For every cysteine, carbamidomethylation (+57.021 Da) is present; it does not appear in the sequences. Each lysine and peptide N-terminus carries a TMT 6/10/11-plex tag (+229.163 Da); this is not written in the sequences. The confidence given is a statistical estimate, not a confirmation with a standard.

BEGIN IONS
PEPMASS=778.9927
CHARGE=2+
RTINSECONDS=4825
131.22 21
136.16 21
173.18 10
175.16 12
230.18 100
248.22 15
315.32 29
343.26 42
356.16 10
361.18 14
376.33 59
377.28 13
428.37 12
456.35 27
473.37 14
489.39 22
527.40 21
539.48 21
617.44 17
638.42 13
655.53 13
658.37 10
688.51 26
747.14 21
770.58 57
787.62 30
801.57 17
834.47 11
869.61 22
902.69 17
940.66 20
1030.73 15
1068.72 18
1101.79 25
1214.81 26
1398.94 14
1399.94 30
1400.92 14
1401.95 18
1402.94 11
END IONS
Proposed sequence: ILAQDVAQLK, probability 0.99
Molecular formula: C65[13C]8H127N15[15N]2O19
Theoretical neutral mass: 1555.9703 Da
Precursor error: +0.3 ppm
Share of listed intensity explained: 52%
Organism: Homo sapiens
Precursor neutral mass: 1555.971 Da
Order not shown by the fragments: none
Interpreted peaks: 376.33 is y1, 489.39 is y2, 617.44 is y3, 688.51 is y4, 787.62 is y5, 902.69 is y6, 1030.73 is y7, 1101.79 is y8, 1214.81 is y9, 343.26 is b1, 456.35 is b2, 527.40 is b3, 655.53 is b4, 869.61 is b6, 940.66 is b7, 1068.72 is b8, 638.42 is b4-NH3, 315.32 is a1, 428.37 is a2, 377.28 is y1 iso1

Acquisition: Material from Homo sapiens was analysed. Enzyme used for proteolysis: trypsin. MS instrument: Orbitrap Fusion | fragmentation: HCD. Fragment masses are of low resolution, good to about 0.5 m/z.